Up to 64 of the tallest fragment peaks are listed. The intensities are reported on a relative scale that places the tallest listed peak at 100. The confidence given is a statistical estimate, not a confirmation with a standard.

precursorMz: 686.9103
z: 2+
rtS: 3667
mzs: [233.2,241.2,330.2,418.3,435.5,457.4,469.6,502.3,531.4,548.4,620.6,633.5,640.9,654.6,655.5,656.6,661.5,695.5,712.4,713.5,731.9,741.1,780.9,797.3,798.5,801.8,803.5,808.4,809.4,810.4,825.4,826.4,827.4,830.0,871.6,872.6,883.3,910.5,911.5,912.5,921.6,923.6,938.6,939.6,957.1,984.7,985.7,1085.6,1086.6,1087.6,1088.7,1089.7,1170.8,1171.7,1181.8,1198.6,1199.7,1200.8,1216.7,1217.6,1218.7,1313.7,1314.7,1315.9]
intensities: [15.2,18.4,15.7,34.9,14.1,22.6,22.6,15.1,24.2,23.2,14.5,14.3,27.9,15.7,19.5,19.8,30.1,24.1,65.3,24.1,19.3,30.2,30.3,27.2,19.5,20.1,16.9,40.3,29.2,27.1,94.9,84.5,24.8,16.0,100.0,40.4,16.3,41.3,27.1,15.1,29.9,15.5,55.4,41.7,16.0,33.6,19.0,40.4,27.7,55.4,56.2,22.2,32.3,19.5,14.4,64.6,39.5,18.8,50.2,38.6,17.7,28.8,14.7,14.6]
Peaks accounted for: 548.4 = y4, 661.5 = y5 +I, 871.6 = y7 +PL, 984.7 = y8 +L, 1087.6 = y9 +C, 1216.7 = y10 +E, 502.3 = b4, 712.4 = b6 +PL, 825.4 = b7 +I, 938.6 = b8 +I, 1085.6 = b9 +F, 1198.6 = b10 +L, 531.4 = y4-NH3, 808.4 = b7-NH3, 921.6 = b8-NH3, 713.5 = b6 13C, 872.6 = y7 13C, 939.6 = b8 13C, 985.7 = y8 13C, 1086.6 = b9 13C, 1199.7 = b10 13C, 1217.6 = y10 13C
Candidate: RECLPLIIFLR
Match confidence: 0.90
Protein match: Small ribosomal subunit protein eS4, X isoform (RPS4X, P62701) | Location: 39-49 | Species: Homo sapiens | Measured neutral mass: 1371.806 Da

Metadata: In terms of species, the sample is from Homo sapiens. Protease used: trypsin. For these measurements the instrument was LTQ Orbitrap Velos and fragmentation was done by CID. Expect fragment mass errors of up to 0.5 m/z.